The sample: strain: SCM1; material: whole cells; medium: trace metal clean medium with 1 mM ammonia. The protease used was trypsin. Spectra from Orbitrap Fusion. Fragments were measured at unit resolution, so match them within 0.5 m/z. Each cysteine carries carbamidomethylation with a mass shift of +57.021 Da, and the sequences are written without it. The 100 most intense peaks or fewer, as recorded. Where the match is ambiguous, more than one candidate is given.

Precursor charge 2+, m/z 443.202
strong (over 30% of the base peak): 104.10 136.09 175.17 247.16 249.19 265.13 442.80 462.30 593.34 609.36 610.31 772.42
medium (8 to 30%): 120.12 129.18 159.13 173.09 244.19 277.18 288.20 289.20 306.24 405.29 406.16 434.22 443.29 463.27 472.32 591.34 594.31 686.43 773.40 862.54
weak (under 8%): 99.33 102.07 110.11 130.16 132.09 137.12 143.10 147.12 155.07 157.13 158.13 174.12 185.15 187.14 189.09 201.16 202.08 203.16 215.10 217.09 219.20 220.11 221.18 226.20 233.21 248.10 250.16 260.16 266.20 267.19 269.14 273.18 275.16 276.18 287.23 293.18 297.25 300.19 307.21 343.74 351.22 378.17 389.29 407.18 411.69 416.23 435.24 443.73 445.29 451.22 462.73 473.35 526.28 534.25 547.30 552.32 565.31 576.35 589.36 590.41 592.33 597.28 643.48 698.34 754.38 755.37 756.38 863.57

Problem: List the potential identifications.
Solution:
1. EYMGVMR - 0.99

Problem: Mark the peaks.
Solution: {"462.30": "y_4", "136.09": "Imm-Y", "593.34": "y_5", "104.10": "Imm-M", "265.13": "a_2", "175.17": "y_1", "306.24": "y_2", "594.31": "y_5+i", "289.20": "y_2-NH3", "406.16": "b_3-H2O", "405.29": "y_3", "288.20": "y_2-H2O", "434.22": "p-H2O²⁺", "293.18": "b_2", "158.13": "y_1-NH3", "275.16": "b_2-H2O", "102.07": "a_1", "157.13": "y_1-H2O", "756.38": "y_6", "445.29": "y_4-NH3", "576.35": "y_5-NH3", "407.18": "b_3-H2O+i"}

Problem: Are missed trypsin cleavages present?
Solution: Count: 0.